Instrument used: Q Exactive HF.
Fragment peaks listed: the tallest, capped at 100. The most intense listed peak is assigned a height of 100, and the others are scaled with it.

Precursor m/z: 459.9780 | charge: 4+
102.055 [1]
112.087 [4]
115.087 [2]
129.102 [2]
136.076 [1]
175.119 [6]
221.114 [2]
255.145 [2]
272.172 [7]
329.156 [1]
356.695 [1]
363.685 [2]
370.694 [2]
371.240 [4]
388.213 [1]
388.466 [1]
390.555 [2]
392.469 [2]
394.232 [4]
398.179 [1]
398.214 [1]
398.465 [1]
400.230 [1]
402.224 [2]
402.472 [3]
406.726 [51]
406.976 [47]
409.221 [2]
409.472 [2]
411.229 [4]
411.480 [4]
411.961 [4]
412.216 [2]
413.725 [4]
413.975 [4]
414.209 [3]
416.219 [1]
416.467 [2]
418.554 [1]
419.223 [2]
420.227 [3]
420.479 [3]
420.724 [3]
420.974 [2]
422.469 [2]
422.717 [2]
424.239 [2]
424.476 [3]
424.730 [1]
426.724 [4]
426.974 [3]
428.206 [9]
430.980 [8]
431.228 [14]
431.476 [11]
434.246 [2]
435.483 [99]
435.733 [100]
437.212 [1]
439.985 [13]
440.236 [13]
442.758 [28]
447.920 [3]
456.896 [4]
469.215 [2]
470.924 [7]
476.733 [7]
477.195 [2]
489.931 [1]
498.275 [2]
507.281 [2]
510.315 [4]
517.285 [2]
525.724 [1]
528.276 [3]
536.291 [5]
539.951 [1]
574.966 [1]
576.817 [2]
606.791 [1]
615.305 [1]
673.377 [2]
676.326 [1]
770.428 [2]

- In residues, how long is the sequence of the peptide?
  Its length is 15 residues.

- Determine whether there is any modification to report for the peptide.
  Yes, this peptide has phosphorylation on S4.

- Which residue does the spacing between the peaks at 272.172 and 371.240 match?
  Measured gap 99.068 versus residue mass 99.068: a match to valine (V).

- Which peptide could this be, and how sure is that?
  DGRS(ph)ATREPPYRVPR
Conf.: 0.85
Close rivals: DGRSAT(ph)REPPYRVPR, probability 0.10

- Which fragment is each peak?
  435.733 parent-H3PO4^4+ M+1
435.483 parent-H3PO4^4+
442.758 y7^2+
428.206 b8-H3PO4^2+
272.172 y2
476.733 b9-H3PO4^2+
175.119 y1
371.240 y3
510.315 y4-NH3
394.232 y6^2+
112.087 Imm-R-NH3
447.920 y11^3+
363.685 b7-H3PO4^2+
507.281 y8^2+
673.377 y5-NH3
498.275 y8-H2O^2+
424.239 y10^3+
390.555 y9^3+
434.246 y7-NH3^2+
469.215 b5-H3PO4
576.817 y9-NH3^2+
255.145 y2-NH3
770.428 y6-NH3
477.195 b8^2+
606.791 b11-H3PO4^2+
102.055 Imm-E
525.724 b9^2+
398.179 b4-H3PO4
136.076 Imm-Y
329.156 b3